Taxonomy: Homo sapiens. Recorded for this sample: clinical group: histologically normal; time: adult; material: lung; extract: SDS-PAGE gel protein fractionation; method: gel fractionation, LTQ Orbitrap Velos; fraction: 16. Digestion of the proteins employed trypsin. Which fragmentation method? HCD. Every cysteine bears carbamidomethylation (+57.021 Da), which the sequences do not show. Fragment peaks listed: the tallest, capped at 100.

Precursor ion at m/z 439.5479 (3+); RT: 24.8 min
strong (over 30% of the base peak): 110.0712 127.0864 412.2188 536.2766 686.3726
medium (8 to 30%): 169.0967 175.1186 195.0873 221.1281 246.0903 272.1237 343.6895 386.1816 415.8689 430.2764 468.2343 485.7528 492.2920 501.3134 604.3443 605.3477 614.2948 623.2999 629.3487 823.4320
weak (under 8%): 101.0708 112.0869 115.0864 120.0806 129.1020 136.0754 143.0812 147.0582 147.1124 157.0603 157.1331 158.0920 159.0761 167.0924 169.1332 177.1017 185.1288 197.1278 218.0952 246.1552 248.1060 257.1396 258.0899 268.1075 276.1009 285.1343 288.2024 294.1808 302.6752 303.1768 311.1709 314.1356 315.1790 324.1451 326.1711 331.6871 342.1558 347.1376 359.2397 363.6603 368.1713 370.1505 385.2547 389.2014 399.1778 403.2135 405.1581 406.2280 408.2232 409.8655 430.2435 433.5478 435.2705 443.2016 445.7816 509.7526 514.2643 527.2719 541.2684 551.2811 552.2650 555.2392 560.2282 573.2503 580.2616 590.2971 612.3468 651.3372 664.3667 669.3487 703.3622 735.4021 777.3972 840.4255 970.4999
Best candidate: [Carbamyl]-AMTFHGHGFLR
Match probability: 0.99
Precursor error: -1.9 ppm | Matched intensity: 51% | Source protein: Laminin subunit alpha-5 (LAMA5, O15230) | Taxon: Homo sapiens
Matched peaks: imm. H at 110.0712, imm. R-NH3 at 112.0869, imm. F at 120.0806, y1-NH3 at 158.0920, int. HG-CO at 167.0924, y1 at 175.1186, int. HG at 195.0873, a2 at 218.0952, b2 at 246.0903, int. FH-CO at 257.1396, int. FH at 285.1343, y2 at 288.2024, y5++ at 315.1790, int. FHG at 342.1558, y6++ at 343.6895, b3 at 347.1376, int. TFH-H2O at 368.1713, int. TFH at 386.1816, int. GHGF at 399.1778, y7++ at 412.2188, precursor-H2O+++ at 433.5478, y3 at 435.2705, int. TFHG at 443.2016, y8++ at 485.7528, y4 at 492.2920, y9-H2O++ at 527.2719, y9++ at 536.2766, y5 at 629.3487, y6-NH3 at 669.3487, y6 at 686.3726, y7 at 823.4320, y8 at 970.4999